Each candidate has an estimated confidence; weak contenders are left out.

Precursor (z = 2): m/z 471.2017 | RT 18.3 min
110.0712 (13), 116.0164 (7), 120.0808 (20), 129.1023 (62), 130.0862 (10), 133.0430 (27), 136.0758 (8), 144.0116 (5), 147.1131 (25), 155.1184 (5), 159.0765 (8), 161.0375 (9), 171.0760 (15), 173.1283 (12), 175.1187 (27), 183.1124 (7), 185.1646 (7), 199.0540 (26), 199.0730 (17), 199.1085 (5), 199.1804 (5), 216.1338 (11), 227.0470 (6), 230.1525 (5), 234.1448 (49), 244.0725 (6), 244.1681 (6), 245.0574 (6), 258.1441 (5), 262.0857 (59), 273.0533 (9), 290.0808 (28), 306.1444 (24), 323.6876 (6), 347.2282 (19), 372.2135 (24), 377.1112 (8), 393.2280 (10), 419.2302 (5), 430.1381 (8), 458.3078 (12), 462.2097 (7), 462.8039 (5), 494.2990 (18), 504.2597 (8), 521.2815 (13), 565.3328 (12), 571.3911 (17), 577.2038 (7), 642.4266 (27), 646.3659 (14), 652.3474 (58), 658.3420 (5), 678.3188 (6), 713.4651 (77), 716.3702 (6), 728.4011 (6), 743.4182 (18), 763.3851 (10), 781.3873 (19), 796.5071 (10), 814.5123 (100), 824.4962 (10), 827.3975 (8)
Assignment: C[+57.0215]EMQAFR [fairly high]
Molecular formula: C38H60N12O12S2; Calculated mass: 940.3895 Da; Mass error: -0.7 ppm; Matched intensity: 18%; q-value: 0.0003
Fragment assignments:
175.1187 y1 +R
393.2280 y3 +AF
521.2815 y4 +Q
290.0808 b2 +C[+57.0215]E
504.2597 y4-NH3
133.0430 a1
262.0857 a2
120.0808 F immonium
Likely interfering peptide: C[+57.0215]ESAFLSK, charge 2, m/z 471.22; its peaks: y1 147.1131, y2 234.1448, y3 347.2282, b3 377.1112, y4 494.2990, y5 565.3328

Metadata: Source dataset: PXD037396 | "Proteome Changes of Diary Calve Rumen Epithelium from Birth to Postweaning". Taxonomy: Bos taurus. Sample details: strain: Holstein; material: rumen epithelium. Digestion enzyme: trypsin. Note that the data were acquired on Q Exactive HF with HCD fragmentation.